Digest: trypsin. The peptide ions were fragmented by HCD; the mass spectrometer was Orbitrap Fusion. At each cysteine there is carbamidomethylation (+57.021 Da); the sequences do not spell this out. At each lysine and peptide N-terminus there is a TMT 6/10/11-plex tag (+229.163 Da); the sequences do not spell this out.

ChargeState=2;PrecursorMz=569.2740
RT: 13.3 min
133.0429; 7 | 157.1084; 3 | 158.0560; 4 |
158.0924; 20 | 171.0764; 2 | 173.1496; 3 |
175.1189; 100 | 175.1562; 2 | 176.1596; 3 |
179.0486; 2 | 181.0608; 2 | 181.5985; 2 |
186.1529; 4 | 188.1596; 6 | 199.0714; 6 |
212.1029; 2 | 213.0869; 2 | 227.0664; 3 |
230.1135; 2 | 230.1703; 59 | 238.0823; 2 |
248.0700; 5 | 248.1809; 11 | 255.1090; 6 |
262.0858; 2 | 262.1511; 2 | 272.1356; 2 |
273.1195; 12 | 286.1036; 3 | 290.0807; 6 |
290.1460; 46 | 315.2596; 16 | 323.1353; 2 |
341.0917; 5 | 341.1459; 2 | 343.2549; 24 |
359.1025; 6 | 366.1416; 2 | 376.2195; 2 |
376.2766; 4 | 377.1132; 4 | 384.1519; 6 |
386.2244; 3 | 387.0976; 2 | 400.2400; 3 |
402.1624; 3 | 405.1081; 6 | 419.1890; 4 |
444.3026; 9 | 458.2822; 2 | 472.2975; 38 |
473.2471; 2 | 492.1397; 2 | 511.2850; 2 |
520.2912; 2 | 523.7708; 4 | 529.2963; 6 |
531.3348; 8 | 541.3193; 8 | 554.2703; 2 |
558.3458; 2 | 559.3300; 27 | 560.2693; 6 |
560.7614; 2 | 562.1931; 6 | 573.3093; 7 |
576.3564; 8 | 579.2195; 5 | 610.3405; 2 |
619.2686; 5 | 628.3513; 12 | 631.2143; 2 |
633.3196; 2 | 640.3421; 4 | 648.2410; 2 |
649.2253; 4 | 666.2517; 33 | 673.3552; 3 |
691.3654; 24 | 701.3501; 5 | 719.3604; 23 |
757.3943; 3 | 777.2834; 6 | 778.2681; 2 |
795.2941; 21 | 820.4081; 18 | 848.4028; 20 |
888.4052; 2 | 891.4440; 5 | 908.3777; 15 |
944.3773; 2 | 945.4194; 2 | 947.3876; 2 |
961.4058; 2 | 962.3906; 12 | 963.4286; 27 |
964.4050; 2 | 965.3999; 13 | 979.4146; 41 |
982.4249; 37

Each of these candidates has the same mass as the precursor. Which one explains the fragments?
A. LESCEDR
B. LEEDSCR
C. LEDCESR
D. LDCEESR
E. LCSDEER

A: LESCEDR.

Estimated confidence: 0.99
Fragment matches:
133.0429 imm C(cam)
157.1084 y1-18
158.0924 y1-17
175.1189 y1
230.1703 cleaved tag
248.0700 int. SC
262.0858 int. CE-28
272.1356 y2-18
273.1195 y2-17
290.0807 int. CE
290.1460 y2
315.2596 a1
343.2549 b1
359.1025 int. ESC-18
377.1132 int. ESC
387.0976 int. CED-18
402.1624 y3-17
405.1081 int. CED
419.1890 y3
444.3026 a2
472.2975 b2
492.1397 int. SCED
531.3348 a3
541.3193 b3-18
559.3300 b3
560.2693 parent-18^2+
560.7614 parent-17^2+
562.1931 y4-17
579.2195 y4
648.2410 y5-18
649.2253 y5-17
666.2517 y5
691.3654 a4
701.3501 b4-18
719.3604 b4
777.2834 y6-18
778.2681 y6-17
795.2941 y6
820.4081 a5
848.4028 b5
945.4194 b6-18
963.4286 b6